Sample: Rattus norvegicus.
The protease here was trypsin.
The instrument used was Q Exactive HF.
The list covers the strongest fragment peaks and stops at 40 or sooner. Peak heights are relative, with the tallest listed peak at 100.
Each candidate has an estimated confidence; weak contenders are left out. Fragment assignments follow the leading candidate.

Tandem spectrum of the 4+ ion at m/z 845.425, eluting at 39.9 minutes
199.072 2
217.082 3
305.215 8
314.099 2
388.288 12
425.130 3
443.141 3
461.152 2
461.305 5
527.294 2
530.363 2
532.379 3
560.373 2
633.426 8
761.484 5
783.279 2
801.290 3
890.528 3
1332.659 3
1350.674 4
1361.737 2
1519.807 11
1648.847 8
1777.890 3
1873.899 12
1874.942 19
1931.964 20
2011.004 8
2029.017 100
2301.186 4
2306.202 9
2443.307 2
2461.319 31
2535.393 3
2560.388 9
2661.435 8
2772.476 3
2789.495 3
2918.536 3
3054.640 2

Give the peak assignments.
527.29 (y5), 1361.74 (y10), 1519.81 (y12), 1648.85 (y13), 1777.89 (y14), 1874.94 (y15), 1931.96 (y16), 2029.02 (y17), 2461.32 (y18), 2560.39 (y19), 2661.44 (y20), 2789.50 (y21), 2918.54 (y22), 461.15 (b4), 1350.67 (b9), 2011.00 (y17-18), 2443.31 (y18-18), 2772.48 (y21-17), 314.10 (b3-18), 443.14 (b4-18), 801.29 (b7-18), 1332.66 (b9-18), 217.08 (a2), 530.36 (int. K[TMTpro]P), 532.38 (int. VK[TMTpro]), 633.43 (int. TVK[TMTpro]), 761.48 (int. QTVK[TMTpro]), 305.22 (whole tag)

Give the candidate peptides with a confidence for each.
EDSEEQTVK[TMTpro]PGPEEGTSEEGK[TMTpro]GPPTR, high

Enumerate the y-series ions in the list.
y5, y10, y12, y13, y14, y15, y16, y17, y18, y19, y20, y21 and y22.

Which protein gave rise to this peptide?
Microtubule-associated protein 1A (Map1a, P34926), residues 1035 to 1060; number of other genes with the same peptide: 2.

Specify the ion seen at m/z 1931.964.
m/z 1931.964 is labelled y16, which refers to the last 16 residues (GPEEGTSEEGKGPPTR), charge 1+.

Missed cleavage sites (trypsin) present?
After K21; 1 in total.